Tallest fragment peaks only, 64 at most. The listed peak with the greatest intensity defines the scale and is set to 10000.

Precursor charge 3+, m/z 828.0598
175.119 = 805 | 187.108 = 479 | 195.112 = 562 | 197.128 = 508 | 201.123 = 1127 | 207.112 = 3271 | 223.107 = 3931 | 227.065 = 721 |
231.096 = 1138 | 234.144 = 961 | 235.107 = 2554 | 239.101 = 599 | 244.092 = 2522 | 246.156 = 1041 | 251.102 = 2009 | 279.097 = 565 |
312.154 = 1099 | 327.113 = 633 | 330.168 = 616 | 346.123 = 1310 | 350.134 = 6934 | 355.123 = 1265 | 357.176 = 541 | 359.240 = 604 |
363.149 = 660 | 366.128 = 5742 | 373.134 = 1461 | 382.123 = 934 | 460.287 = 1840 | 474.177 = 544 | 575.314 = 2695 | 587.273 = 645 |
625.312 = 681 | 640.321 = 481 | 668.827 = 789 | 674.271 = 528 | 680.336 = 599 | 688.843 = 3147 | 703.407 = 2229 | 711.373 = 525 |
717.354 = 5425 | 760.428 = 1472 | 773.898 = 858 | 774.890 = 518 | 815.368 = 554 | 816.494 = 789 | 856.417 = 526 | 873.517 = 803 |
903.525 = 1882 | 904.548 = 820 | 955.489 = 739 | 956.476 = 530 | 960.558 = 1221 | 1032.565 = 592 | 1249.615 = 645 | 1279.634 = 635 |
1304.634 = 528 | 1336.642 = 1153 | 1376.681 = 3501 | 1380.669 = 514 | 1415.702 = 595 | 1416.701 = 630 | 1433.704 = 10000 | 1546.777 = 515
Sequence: YADLTEDQLPSC[Carbamidomethyl]ESLK[Carbamidomethyl]DTIAR [low] / YADLTEDQLPSC[Carbamidomethyl]E[Carbamidomethyl]SLKDTIAR [very low]
The site of the modification is ambiguous.
Annotation, assuming the first:
y1+: 175.12
y2+: 246.16
y3+: 359.24
y4+: 460.29
y5+: 575.31
y6+: 760.43
y7+: 873.52
y10+: 1249.62
y10++: 625.31
y11+: 1336.64
y11++: 668.83
y12+: 1433.70
y12++: 717.35
y13+: 1546.78
y13++: 773.90
b2+: 235.11
b3+: 350.13
y12-H2O+: 1415.70
a2+: 207.11
int SL: 201.12
int TE: 231.10
int DQ: 244.09
int DLT-H2O: 312.15
int DLT: 330.17
int TED: 346.12
int EDQ-H2O: 355.12
int DQL: 357.18
int EDQ: 373.13
y12-H2O+ M+1: 1416.70

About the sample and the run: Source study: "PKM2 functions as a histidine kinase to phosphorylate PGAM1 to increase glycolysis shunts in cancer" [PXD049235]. Sample species: Homo sapiens. Sample conditions: strain: A549; material: cells; extract: PGAM1 immunoprecipitate, in-gel digest. Protein digestion was performed with trypsin. The instrument in this experiment was Q Exactive HF; ions were fragmented by HCD.